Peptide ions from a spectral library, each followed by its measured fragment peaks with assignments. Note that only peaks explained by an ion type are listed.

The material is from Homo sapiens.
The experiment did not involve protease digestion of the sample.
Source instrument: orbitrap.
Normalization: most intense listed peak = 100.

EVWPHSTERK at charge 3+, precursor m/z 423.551
102.055	5	a1+
110.072	16	imm H
129.103	13	y1-H2O+
159.092	81	imm W
201.124	20	a2+
211.108	6	b2-H2O+
235.120	24	int PH
397.188	5	b3-H2O+
533.304	9	y4+
602.326	7	y5-H2O+
620.337	46	y5+
757.392	100	y6+
836.438	26	y7-H2O+
854.448	98	y7+
1023.501	55	y8-NH3+
1040.529	17	y8+
1105.498	6	b9-NH3+
Reliability: firm

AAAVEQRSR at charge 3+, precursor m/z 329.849
72.082	7	imm V
112.088	2	imm R-NH3
115.087	24	a2+
143.082	13	b2+
143.118	9	int AV-CO
171.113	3	int AV
175.119	3	y1+
229.119	1	int VE
262.151	2	y2+
273.659	11	y4++
401.223	1	y3-NH3+
450.239	1	y8-NH3++
529.286	4	y4-NH3+
658.327	11	y5-NH3+
675.351	7	y5+
757.396	3	y6-NH3+
774.422	19	y6+
827.447	2	y7-H2O+
845.459	100	y7+
916.498	50	y8+
Reliability: firm

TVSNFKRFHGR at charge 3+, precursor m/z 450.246
173.129	25	a2+
175.120	2	y1+
201.124	3	b2+
516.272	1	y4+
565.804	2	y9-H2O++
800.467	1	y6+
930.506	2	y7-NH3+
947.532	3	y7+
1044.559	2	y8-NH3+
1061.577	5	y8+
1131.583	14	y9-NH3+
1148.608	100	y9+
1230.654	2	y10-NH3+
1247.676	11	y10+
Reliability: firm